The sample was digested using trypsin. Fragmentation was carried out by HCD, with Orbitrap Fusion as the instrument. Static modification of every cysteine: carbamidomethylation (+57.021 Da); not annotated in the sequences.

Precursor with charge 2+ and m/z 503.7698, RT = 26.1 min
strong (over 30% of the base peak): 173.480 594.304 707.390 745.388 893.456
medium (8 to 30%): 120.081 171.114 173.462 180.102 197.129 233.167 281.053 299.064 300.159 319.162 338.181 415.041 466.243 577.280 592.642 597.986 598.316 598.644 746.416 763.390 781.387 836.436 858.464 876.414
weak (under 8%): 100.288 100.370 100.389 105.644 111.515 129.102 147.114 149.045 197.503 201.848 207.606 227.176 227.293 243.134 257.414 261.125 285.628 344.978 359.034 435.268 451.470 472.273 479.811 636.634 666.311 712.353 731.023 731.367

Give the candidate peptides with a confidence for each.
LGELQQYR - firm

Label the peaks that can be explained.
338.181 is y2; 466.243 is y3; 594.304 is y4; 707.390 is y5; 836.436 is y6; 893.456 is y7; 171.114 is b2; 300.159 is b3; 577.280 is y4-NH3; 876.414 is y7-NH3

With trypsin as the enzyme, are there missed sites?
No missed sites.